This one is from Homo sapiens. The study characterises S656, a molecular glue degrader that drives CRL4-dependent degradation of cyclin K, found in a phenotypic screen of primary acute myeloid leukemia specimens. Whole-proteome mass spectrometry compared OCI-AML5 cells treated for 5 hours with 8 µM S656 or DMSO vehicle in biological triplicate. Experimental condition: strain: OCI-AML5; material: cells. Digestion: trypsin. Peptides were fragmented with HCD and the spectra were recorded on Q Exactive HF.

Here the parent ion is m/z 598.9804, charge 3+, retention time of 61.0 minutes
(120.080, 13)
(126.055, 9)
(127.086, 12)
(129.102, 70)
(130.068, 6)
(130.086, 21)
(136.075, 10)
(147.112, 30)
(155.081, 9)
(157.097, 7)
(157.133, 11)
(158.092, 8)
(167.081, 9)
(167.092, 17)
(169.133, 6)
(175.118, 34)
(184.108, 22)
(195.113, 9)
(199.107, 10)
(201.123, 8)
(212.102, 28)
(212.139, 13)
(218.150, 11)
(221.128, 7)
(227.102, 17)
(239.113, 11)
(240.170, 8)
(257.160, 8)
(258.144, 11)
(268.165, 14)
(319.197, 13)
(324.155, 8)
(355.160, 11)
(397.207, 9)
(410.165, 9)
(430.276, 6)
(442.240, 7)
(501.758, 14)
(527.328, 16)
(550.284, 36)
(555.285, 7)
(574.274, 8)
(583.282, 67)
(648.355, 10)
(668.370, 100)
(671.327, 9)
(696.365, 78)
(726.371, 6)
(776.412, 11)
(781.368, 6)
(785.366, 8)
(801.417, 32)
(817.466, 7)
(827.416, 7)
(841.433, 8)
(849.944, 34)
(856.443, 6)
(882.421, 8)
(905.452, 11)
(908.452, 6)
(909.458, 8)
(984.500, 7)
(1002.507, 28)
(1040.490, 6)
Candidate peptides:
* (+26)-DREVGIPPEQSLETAK [85%]
* something else [15%]
Mods: an acetaldehyde adduct on the N-terminus
Monoisotopic mass: 1793.9159 Da
Explained intensity: 54%
Bond coverage: 9 of 15
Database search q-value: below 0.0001
Organism: Homo sapiens
Matched peaks:
y_1	147.112
y_2	218.150
y_3	319.197
y_6	648.355
y_7	776.412
y_8	905.452
y_9	1002.507
y_9 2+	501.758
y_10 2+	550.284
b_5	583.282
b_6	696.365
y_1-H2O	129.102
y_1-NH3	130.086
y_2-NH3	201.123
y_9-H2O	984.500
b_3-NH3	410.165
a_5	555.285
a_6	668.370
internal GIP	268.165
internal PPE	324.155
internal PEQ	355.160
internal REVG	442.240